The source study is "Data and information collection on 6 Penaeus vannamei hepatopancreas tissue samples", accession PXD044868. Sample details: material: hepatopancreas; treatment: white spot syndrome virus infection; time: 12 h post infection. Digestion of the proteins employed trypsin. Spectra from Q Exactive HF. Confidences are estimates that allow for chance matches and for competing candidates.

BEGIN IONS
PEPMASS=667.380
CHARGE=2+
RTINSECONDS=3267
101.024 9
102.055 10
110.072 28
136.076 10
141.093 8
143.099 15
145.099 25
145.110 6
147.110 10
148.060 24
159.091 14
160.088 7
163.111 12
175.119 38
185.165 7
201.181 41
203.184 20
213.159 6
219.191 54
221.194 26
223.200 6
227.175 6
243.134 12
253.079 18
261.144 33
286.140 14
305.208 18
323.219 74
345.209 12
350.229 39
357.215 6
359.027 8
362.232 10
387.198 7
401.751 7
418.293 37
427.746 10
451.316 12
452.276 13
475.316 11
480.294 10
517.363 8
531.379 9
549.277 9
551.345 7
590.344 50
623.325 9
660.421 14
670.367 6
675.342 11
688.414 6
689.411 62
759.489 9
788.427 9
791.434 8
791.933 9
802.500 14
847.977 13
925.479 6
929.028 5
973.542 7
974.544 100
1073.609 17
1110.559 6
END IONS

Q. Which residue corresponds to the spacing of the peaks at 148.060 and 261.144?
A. The distance between the peaks is 113.084, which fits the residue mass of leucine or isoleucine (L/I), 113.084.

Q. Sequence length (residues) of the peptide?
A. 10 residues.

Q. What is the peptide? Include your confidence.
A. [+304.2054]-GIDVLGDVIE [99%]

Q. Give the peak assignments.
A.
148.060: y_1
261.144: y_2
362.232: b_1
475.316: b_2
590.344: b_3
689.411: b_4
802.500: b_5
974.544: b_7
1073.609: b_8
243.134: y_2-H2O
286.140: internal LGD
102.055: imm. E

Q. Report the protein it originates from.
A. Hemocyanin subunit L1 (A0A059TGC6), residues 343 to 352 (shared; other genes: 7).

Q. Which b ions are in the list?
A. b1, b2, b3, b4, b5, b7 and b8.